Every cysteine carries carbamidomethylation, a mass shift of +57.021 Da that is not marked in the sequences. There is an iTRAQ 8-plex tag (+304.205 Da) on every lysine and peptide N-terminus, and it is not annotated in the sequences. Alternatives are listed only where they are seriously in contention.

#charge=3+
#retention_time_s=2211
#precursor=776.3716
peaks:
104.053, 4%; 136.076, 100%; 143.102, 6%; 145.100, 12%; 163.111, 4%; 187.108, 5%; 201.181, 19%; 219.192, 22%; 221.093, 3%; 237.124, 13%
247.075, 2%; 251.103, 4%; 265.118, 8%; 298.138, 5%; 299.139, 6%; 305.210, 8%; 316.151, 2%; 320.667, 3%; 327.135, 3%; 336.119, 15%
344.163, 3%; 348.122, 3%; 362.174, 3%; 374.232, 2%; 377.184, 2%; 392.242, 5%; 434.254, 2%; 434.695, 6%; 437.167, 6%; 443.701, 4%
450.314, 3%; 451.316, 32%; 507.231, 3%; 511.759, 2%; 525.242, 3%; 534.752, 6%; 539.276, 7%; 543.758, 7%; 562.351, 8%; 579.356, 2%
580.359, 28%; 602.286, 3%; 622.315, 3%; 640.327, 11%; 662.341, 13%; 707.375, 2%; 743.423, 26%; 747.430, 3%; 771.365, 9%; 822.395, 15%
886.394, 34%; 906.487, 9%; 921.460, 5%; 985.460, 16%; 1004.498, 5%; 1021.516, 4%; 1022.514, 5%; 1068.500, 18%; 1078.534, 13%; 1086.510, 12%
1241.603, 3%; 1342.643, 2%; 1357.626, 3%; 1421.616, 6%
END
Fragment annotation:
* 104.05 = imm(M)
* 136.08 = imm(Y)
* 221.09 = internal YG
* 237.12 = internal TY-CO
* 247.08 = internal MD
* 265.12 = internal TY
* 298.14 = internal DVT-H2O
* 299.14 = internal YY-CO
* 305.21 = cleaved tag
* 316.15 = internal DVT
* 327.14 = internal YY
* 336.12 = internal YGD
* 348.12 = internal TMD
* 392.24 = b1
* 437.17 = internal TYGD
* 451.32 = y1
* 539.28 = b2
* 562.35 = y2-H2O
* 580.36 = y2
* 622.32 = b3-H2O
* 640.33 = b3
* 743.42 = y3
* 771.37 = b4
* 822.40 = b5-CH4SO
* 886.39 = b5
* 906.49 = y4
* 921.46 = b6-CH4SO
* 985.46 = b6
* 1021.52 = y5
* 1022.51 = b7-CH4SO
* 1068.50 = b7-H2O
* 1078.53 = y6
* 1086.51 = b7
* 1241.60 = y7
* 1342.64 = y8
* 1357.63 = b10-CH4SO
* 1421.62 = b10
Peptide matches: {"SM[Oxidation]TMDVTYGDYYEK": "99%"}
Theoretical neutral mass: 2326.0959 Da
Precursor error: -1.2 ppm
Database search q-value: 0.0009
Protein match: protein-glutamine gamma-glutamyltransferase (B6CGM1)
Precursor neutral mass: 2326.093 Da
Residues whose order the peaks leave open: none

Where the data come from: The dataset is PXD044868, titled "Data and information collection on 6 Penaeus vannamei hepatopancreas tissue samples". The biological source of the sample is Penaeus vannamei. Sample conditions: material: hepatopancreas; treatment: white spot syndrome virus infection; time: 12 h post infection. Proteins were cut into peptides with trypsin. The experiment used Q Exactive HF as its mass spectrometer.